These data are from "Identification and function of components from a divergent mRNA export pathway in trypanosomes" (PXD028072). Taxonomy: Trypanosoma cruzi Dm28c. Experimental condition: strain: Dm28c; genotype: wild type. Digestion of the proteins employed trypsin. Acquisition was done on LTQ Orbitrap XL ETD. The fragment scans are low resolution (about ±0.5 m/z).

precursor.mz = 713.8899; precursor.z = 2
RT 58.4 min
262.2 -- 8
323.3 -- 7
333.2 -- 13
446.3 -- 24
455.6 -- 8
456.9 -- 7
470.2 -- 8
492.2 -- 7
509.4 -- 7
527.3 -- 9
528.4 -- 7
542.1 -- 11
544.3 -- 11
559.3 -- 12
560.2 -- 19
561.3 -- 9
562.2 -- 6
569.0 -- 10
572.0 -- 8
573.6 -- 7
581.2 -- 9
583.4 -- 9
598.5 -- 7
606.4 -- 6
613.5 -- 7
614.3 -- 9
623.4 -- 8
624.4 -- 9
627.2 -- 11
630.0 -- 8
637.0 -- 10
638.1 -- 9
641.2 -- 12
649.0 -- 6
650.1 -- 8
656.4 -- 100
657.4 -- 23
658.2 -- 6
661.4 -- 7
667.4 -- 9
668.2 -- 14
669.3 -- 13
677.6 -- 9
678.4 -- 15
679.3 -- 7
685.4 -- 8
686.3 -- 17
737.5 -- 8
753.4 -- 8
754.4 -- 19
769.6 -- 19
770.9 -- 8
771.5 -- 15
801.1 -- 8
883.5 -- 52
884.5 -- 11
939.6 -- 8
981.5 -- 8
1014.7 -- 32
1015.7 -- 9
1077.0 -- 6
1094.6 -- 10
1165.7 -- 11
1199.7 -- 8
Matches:
#1 GGLGQMNIPILADK	0.99
Modifications: none; Formula: C62H107N17O19S; Theoretical neutral mass: 1425.7650 Da; Bonds covered: 11 of 13; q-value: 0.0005; Neutral mass: 1425.765 Da; Order taken from the database: G2-L3, D13-K14
What each peak is: 262.2 y(2); 333.2 y(3); 446.3 y(4); 527.3 b(6)-NH3; 544.3 b(6); 559.3 y(5); 572.0 y(10)²⁺; 656.4 y(6); 657.4 y(6)+i; 685.4 y(13)²⁺; 753.4 b(8)-H2O; 754.4 b(8)-NH3; 769.6 y(7); 771.5 b(8); 883.5 y(8); 884.5 y(8)+i; 981.5 b(10); 1014.7 y(9); 1015.7 y(9)+i; 1094.6 b(11); 1165.7 b(12); 1199.7 y(11)